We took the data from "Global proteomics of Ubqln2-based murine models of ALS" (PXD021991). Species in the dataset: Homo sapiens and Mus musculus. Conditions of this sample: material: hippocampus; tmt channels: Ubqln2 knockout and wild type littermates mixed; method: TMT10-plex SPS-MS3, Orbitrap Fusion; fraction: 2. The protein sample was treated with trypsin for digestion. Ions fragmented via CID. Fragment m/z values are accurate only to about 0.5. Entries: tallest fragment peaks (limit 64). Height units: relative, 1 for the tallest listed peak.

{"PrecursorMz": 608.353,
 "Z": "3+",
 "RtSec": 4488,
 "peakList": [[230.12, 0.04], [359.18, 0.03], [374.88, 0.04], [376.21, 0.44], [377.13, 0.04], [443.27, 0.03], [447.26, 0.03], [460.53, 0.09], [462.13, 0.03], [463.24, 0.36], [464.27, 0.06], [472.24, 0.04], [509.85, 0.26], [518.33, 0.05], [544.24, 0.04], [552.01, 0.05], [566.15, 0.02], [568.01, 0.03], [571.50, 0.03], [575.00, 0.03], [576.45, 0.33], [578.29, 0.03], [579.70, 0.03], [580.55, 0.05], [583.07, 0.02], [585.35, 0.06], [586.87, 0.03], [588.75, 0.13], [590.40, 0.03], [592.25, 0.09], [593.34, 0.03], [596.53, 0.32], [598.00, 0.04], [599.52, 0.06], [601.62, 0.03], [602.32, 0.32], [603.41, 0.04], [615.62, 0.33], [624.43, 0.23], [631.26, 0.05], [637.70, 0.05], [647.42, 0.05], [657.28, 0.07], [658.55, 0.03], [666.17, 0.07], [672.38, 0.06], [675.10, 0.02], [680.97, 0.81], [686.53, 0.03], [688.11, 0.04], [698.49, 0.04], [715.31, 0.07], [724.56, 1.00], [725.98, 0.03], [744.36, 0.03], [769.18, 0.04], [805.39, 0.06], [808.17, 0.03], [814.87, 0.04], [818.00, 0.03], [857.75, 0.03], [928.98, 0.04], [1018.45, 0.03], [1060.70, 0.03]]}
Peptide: [TMT6plex]-ATAAFNNVGTAISK[TMT6plex] 0.99
Modifications: a TMT 6/10/11-plex tag on the N-terminus and a TMT 6/10/11-plex tag on K14 | Chemical formula: C75[13C]8H137N19[15N]2O24 | Theoretical neutral mass: 1822.0354 Da | Explained intensity: 67% | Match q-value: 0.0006 | Species: Mus musculus | Observed mass: 1822.037 Da | Order not fixed by the main ion series: A1-A4, F5-N7, V8-T10
Peak labels: 359.18 y1-17, 376.21 y1, 377.13 y1 iso1, 460.53 b7^2, 463.24 y2, 464.27 y2 iso1, 509.85 b8^2 or y8^2, 544.24 b4, 576.45 y3, 588.75 b10^2, 602.32 precursor-18^3, 615.62 b11-18^2, 624.43 b11^2, 647.42 y4, 680.97 b12^2, 724.56 b13^2